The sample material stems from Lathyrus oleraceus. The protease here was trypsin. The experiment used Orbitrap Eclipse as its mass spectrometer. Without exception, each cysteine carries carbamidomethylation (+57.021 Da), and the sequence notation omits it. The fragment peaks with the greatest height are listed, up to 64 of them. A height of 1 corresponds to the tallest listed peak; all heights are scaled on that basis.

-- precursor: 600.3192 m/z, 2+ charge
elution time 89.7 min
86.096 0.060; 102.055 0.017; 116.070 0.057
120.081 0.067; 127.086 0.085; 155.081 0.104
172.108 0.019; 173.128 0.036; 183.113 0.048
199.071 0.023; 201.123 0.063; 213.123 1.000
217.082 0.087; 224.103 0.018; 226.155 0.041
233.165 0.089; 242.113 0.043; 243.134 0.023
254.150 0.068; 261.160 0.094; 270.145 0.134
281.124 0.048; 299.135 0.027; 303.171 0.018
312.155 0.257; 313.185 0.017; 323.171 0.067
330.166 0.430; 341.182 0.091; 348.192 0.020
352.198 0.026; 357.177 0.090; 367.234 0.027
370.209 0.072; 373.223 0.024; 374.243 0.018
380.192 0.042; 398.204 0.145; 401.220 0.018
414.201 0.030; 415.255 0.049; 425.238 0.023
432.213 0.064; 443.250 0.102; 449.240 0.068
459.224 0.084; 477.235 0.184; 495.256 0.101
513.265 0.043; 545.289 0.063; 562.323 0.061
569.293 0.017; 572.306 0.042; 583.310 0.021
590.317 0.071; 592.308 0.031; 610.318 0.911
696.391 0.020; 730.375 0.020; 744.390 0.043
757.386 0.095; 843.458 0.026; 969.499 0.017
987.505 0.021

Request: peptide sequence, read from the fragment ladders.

The precursor appears at m/z 600.3192 with charge 2+; its neutral mass is 1198.624 Da.

With water plus a proton (19.018) as the starting point, the y ladder from the C-terminus reads:
y1 116.070: +97.052 = P
y2 213.123: +97.053 = P
y3 270.145: +57.022 = G
y4 357.177: +87.032 = S
y(n) 513.265: +156.088 = a gap that may be R, or G + V (this step gives no order)
y(n) 610.318: +97.053 = P
y(n) 757.386: +147.068 = F
The whole peptide (MH+) lies 442.25 above the last y ion, matching an unassigned stretch

The b series is read from the N-terminus and starts from a proton (1.007):
b2 201.123: +200.116 = a gap that may be L/I + S, or T + V (this step gives no order)
b3 330.166: +129.043 = E
b4 443.250: +113.084 = L/I
b5 590.317: +147.067 = F
b7 744.390: +154.073 = a gap that may be G + P (this step gives no order)
b8 843.458: +99.068 = V
b10 987.505: +144.047 = a gap that may be G + S (this step gives no order)
Beyond the last b ion, up to the whole peptide (MH+, less water): 194.12 = tentatively P + P

From b 744.390, y 513.265 and the neutral mass: 57.02 = G

Putting the steps together: {200.116}ELFPGVSGPP. This is not a full sequence. Any L could be I.

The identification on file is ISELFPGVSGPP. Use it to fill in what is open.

The gap of 200.116 is IS, calculated 200.116.
Whole peptide: calculated 1198.623 Da, measured 1198.624.

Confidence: 99%
Assigned peaks: 213.123 y2, 610.318 y7, 330.166 b3, 312.155 b3-H2O, 477.235 int SELF, 398.204 int PGVSG, 270.145 y3, 155.081 int PG, 443.250 b4, 495.256 y6-H2O, 757.386 y8, 261.160 int LF, 341.182 int PGVS, 357.177 y4, 233.165 int LF-CO, 217.082 int SE, 127.086 int PG-CO, 590.317 b5, 254.150 int PGV, 120.081 imm F, 201.123 b2, 562.323 a5, 86.096 imm L/I, 116.070 y1, 415.255 a4, 183.113 b2-H2O, 744.390 b7, 513.265 y6, 242.113 int SGP, 572.306 b5-H2O, 173.128 a2, 592.308 y7-H2O, 843.458 b8, 425.238 b4-H2O, 243.134 int EL, 199.071 int SE-H2O, 987.505 b10, 224.103 int SGP-H2O, 401.220 int FPGV, 102.055 imm E, 969.499 b10-H2O